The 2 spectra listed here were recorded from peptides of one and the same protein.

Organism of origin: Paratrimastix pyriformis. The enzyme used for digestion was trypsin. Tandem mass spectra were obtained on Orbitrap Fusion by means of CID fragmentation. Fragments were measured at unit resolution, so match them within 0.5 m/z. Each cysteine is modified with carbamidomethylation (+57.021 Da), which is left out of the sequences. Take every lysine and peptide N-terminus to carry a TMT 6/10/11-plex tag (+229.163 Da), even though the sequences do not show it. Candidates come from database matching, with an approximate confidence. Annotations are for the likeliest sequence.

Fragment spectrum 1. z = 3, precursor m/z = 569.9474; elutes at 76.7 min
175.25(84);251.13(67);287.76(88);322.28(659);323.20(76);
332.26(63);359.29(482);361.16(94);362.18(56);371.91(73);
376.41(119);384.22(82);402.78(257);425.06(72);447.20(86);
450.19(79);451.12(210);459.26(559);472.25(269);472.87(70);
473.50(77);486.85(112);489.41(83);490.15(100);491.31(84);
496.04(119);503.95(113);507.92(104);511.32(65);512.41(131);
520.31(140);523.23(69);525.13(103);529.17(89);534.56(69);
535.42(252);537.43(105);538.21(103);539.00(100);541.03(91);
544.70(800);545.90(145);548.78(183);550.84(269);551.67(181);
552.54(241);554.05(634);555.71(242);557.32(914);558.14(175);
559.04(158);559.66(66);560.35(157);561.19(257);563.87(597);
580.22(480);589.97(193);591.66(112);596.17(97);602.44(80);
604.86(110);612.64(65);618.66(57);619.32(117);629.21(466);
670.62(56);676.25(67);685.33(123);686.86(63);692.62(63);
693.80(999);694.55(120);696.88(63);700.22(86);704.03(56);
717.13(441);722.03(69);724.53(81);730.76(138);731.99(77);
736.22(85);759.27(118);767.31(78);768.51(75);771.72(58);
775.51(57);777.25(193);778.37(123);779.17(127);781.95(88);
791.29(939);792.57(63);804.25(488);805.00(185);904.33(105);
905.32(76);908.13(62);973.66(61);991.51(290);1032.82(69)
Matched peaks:
y2+ 322.28
y5++ 359.29
y6++ 402.78
y3+ 451.12
y7++ 459.26
b2+ 472.25
precursor-H2O+++ 563.87
y4+ 580.22
y10++ 618.66
b3+ 619.32
b9++ 629.21
b4+ 676.25
b10++ 693.80
y5-NH3+ 700.22
y5+ 717.13
b11++ 767.31
b5+ 791.29
y6+ 804.25
b6+ 904.33
b6+ 13C 905.32
b7+ 991.51
Proposed sequence: NQFGDLSHEEFR [0.99]

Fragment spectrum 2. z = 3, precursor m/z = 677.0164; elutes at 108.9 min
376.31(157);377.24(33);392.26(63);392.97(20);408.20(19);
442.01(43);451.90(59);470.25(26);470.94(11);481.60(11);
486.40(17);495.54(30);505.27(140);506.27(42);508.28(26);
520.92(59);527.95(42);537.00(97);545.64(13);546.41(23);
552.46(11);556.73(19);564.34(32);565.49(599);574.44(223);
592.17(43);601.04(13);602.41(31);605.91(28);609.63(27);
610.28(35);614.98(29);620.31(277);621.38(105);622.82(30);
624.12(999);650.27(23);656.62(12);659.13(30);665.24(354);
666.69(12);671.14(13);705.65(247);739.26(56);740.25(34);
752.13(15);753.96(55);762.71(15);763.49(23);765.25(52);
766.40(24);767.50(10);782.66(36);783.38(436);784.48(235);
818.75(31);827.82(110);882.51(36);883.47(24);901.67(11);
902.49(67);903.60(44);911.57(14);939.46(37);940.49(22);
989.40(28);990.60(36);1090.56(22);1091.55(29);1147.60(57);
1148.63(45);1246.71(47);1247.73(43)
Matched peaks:
y1+ 376.31
y1+ 13C 377.24
y6++ 470.25
y2+ 505.27
y2+ 13C 506.27
y7++ 520.92
b7-H2O++ 537.00
b8-H2O++ 565.49
b8++ 574.44
y3-H2O+ 602.41
y3+ 620.31
y3+ 13C 621.38
b9++ 624.12
b10++ 705.65
y4+ 783.38
y4+ 13C 784.48
b12++ 827.82
y5+ 882.51
y5+ 13C 883.47
b5+ 902.49
b5+ 13C 903.60
y6+ 939.46
y6+ 13C 940.49
b6+ 989.40
b7+ 1090.56
b8+ 1147.60
b8+ 13C 1148.63
b9+ 1246.71
b9+ 13C 1247.73
Proposed sequence: SFQFYSTGVYDEK [0.99]

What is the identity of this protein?
Cysteine proteinase 3 (PAPYR_4422, A0ABQ8UKC4).

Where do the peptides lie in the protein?
NQFGDLSHEEFR (71-82), SFQFYSTGVYDEK (249-261).

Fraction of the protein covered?
Coverage by residue: 25 of 326 (8%).